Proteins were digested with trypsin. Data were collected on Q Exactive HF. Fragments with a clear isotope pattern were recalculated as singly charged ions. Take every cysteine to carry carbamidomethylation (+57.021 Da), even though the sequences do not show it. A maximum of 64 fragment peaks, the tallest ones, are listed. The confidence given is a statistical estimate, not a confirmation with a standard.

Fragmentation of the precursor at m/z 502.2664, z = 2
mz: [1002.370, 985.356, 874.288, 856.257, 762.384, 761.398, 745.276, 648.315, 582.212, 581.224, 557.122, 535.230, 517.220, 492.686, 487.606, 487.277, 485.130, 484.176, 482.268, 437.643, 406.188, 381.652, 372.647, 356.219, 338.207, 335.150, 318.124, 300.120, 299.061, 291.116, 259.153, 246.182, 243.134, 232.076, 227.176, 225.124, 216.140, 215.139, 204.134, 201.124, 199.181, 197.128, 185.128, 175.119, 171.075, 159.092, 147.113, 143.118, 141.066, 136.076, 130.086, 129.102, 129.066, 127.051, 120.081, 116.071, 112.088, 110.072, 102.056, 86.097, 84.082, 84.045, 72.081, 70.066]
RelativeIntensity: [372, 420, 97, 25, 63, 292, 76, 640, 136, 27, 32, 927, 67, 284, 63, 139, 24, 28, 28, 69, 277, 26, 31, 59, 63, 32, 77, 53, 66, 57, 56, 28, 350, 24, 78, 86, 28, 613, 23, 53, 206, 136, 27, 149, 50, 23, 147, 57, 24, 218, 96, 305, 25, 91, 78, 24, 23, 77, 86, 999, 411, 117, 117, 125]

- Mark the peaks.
  175.119 [y1 +R]; 335.150 [y2 +C]; 406.188 [y3 +A]; 535.230 [y4 +E]; 648.315 [y5 +I]; 761.398 [y6 +L]; 243.134 [b2 +EL]; 356.219 [b3 +L]; 318.124 [y2-NH3]; 517.220 [y4-H2O]; 225.124 [b2-H2O]; 338.207 [b3-H2O]; 102.056 [a1]; 215.139 [a2]; 199.181 [internal LL-CO]; 227.176 [internal LL]; 232.076 [internal AC]; 84.045 [immonium E-H2O]; 86.097 [immonium L/I]; 112.088 [immonium R-NH3]

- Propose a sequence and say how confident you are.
  ELLIEACR (confident, 99%)